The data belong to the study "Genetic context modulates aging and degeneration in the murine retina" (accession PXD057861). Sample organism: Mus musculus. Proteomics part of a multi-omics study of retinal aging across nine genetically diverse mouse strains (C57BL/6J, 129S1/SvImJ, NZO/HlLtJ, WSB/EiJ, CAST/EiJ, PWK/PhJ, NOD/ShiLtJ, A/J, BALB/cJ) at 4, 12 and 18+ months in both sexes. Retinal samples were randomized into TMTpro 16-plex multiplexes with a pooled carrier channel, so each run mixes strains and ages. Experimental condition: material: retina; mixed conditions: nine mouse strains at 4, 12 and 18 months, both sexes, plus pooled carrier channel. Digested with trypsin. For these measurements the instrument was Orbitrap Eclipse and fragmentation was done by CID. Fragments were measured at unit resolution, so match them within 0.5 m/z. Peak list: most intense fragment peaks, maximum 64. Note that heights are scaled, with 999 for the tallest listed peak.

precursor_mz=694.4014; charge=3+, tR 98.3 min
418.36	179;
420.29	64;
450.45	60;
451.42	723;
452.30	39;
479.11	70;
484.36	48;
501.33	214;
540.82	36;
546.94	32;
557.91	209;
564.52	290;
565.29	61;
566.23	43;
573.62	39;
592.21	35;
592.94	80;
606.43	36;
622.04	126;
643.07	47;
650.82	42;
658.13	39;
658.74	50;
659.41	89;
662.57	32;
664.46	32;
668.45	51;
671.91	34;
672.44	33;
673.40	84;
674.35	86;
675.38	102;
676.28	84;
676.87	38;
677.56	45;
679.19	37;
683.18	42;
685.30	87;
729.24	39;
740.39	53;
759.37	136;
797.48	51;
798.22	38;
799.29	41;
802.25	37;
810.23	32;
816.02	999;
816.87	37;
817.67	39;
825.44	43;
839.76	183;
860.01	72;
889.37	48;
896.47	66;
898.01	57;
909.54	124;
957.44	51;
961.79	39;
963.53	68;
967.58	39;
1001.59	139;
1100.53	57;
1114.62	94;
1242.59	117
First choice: (+304.21)-IPNENELQFQIK(+304.21) 99%
Molecular formula: C82[13C]14H155N19[15N]4O27; Precursor error: +0.5 ppm; Share of listed intensity explained: 59%; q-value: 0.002; Protein match: AP-2 complex subunit beta (Ap2b1, Q9DBG3); Residues: 844-855; Species: Mus musculus; Peptide ends: one end was not made by the enzyme; Stretches of unproven order: P2-E4, N5-E6, F9-Q10
Peak labels: 418.36 is b1, 420.29 is y4^2+, 451.42 is y1, 452.30 is y1 isotope, 484.36 is y5^2+, 501.33 is b6^2+, 557.91 is b7^2+, 564.52 is y2, 622.04 is b8^2+, 662.57 is y8^2+, 759.37 is b10^2+, 816.02 is b11^2+, 839.76 is y4, 967.58 is y5, 1001.59 is b6, 1114.62 is b7, 1242.59 is b8